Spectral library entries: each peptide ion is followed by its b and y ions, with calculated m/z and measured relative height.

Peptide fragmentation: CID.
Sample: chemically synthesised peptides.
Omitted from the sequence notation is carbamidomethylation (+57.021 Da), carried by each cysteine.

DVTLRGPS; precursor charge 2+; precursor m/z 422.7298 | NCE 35
203.103	2	y2
215.103	33	b2
260.124	8	y3
316.150	36	b3
365.216	1	y7^2
370.208	8	b7^2
416.225	13	y4
529.309	18	y5
585.336	13	b5
630.357	100	y6
642.357	3	b6

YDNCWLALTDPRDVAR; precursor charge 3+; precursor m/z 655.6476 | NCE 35
279.098	6	b2
345.224	5	y3
357.206	100	y6^2
393.140	3	b3
414.720	4	y7^2
460.251	2	y4
465.244	10	y8^2
521.786	18	y9^2
553.171	5	b4
557.304	58	y10^2
613.846	53	y11^2
616.353	1	y5
706.886	61	y12^2
713.405	7	y6
739.250	6	b5
786.901	27	y13^2
810.859	2	b13^2
843.923	60	y14^2
852.334	6	b6
860.393	2	b14^2
895.912	1	b15^2
901.436	21	y15^2
923.372	4	b7
1036.456	2	b8
1137.503	1	b9
1252.530	10	b10

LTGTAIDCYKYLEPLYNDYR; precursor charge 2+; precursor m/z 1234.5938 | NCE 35
444.245	1	b5
453.209	2	y3
557.329	2	b6
567.252	3	y4
672.356	5	b7
673.325	2	y10^2
730.315	7	y5
832.387	1	b8
843.400	4	y6
898.919	6	y13^2
940.452	100	y7
956.433	5	y14^2
995.450	4	b9
1012.975	3	y15^2
1048.493	4	y16^2
1069.495	32	y8
1099.017	2	y17^2
1123.545	7	b10
1127.528	14	y18^2
1178.052	5	y19^2
1182.579	31	y9
1286.609	10	b11
1345.642	47	y10
1399.693	16	b12
1473.737	14	y11
1528.735	33	b13
1636.801	7	y12
1738.872	2	b15
1796.831	14	y13
1901.935	2	b16
1911.858	9	y14

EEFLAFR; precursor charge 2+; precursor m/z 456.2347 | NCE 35
175.119	13	y1
259.092	5	b2
322.187	81	y2
327.192	13	y5^2
393.224	100	y3
406.161	1	b3
506.309	14	y4
519.245	2	b4
653.377	11	y5

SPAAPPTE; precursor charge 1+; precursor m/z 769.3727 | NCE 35
249.108	1	y2
346.161	6	y3
424.219	2	b5
443.214	100	y4
514.251	6	y5
622.320	3	b7

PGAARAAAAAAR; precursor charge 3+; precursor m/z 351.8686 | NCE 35
155.081	2	b2
175.119	1	y1
227.132	1	b5^2
298.169	2	b7^2
317.193	2	y3
333.688	2	b8^2
388.230	3	y4
404.725	2	b10^2
414.744	5	y9^2
450.262	23	y10^2
459.267	2	y5
478.773	100	y11^2

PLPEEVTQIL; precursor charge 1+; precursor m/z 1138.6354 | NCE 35
437.239	4	b4
566.282	9	b5
665.350	22	b6
766.398	7	b7
894.457	56	b8
928.499	31	y8
1007.541	100	b9
1041.583	2	y9

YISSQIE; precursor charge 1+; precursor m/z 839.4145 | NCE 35
261.145	1	y2
277.155	6	b2
364.187	3	b3
389.203	3	y3
451.219	1	b4
476.235	7	y4
563.267	17	y5
579.277	62	b5
692.361	100	b6

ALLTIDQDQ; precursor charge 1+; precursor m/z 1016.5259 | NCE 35
390.162	5	y3
399.260	7	b4
505.189	26	y4
512.344	17	b5
618.273	18	y5
627.371	30	b6
719.321	49	y6
755.430	31	b7
832.405	39	y7
870.457	100	b8
945.489	2	y8

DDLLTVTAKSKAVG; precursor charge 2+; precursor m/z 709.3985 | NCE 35
231.061	5	b2
246.145	2	y3
330.706	2	y7^2
344.145	62	b3
374.240	5	y4
381.229	5	y8^2
430.764	5	y9^2
457.229	24	b4
461.272	16	y5
479.266	5	b9^2
481.287	14	y10^2
522.782	8	b10^2
537.830	23	y11^2
558.277	34	b5
586.830	23	b11^2
589.367	23	y6
594.372	51	y12^2
622.348	100	b12^2
651.885	17	y13^2
657.345	68	b6
660.404	36	y7
671.882	89	b13^2
758.393	14	b7
761.452	89	y8
829.430	11	b8
860.520	52	y9
957.525	3	b9
961.568	81	y10
1044.557	11	b10
1074.652	11	y11
1172.652	18	b11
1187.736	1	y12
1243.689	6	b12

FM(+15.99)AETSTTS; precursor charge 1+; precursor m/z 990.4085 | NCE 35
295.111	3	b2
395.177	3	y4
495.191	10	b4
496.225	3	y5
596.238	13	b5
625.268	4	y6
683.271	11	b6
696.305	12	y7
784.318	27	b7
885.366	100	b8

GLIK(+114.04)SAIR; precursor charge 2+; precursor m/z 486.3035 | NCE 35
175.119	3	y1
284.197	2	b3
288.203	4	y2
344.709	3	y5^2
359.240	2	y3
401.251	24	y6^2
446.272	12	y4
457.793	100	y7^2
526.335	6	b4
613.367	2	b5
684.404	3	b6
688.410	13	y5
797.488	4	b7
801.494	4	y6

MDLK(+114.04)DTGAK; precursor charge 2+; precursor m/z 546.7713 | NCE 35
218.150	7	y2
247.075	32	b2
275.171	20	y3
359.165	3	b5^2
360.159	21	b3
367.196	9	y6^2
376.219	70	y4
409.689	2	b6^2
423.738	100	y7^2
438.200	2	b7^2
473.719	80	b8^2
481.251	44	y8^2
491.246	68	y5
602.297	36	b4
717.324	48	b5
733.384	63	y6
818.371	15	b6
846.468	39	y7
875.393	11	b7
946.430	45	b8
961.495	23	y8